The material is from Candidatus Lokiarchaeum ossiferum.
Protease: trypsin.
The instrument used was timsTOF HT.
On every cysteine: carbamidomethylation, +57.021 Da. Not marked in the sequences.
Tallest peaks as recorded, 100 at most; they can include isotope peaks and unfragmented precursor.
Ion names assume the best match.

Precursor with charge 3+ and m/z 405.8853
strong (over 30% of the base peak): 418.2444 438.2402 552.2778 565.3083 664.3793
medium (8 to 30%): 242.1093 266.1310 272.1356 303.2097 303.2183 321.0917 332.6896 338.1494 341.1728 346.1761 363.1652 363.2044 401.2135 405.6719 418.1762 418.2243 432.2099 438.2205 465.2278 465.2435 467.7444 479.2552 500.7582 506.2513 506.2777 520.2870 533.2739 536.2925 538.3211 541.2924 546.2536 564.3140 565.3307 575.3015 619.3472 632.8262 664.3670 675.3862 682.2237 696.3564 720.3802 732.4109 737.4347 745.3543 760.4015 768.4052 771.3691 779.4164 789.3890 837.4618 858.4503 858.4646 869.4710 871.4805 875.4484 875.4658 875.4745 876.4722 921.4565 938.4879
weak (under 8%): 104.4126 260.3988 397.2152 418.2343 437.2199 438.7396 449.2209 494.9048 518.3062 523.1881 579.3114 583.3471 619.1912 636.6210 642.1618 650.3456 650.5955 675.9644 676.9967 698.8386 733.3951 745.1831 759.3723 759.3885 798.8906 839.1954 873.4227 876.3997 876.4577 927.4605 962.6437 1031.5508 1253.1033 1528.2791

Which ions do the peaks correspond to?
{"303.2097": "y2 +RK", "418.2444": "y3 +D", "565.3083": "y4 +F", "664.3793": "y5 +V", "332.6896": "y5 2+", "875.4745": "y7 +PN", "1031.5508": "y9 +GV", "242.1093": "b3 +SPG", "438.2402": "b5 +VP", "552.2778": "b6 +N", "401.2135": "y3-NH3", "760.4015": "y6-H2O", "858.4503": "y7-NH3", "479.2552": "y8-NH3 2+", "465.2435": "int. PGVPN", "564.3140": "int. PGVPNV", "876.4722": "y7 13C"}

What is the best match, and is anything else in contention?
SPGVPNVFDRK (99%)

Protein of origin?
DNA-directed RNA polymerase subunit Rpo1N (rpo1N, A0ABY6HPN1), residues 490 to 500.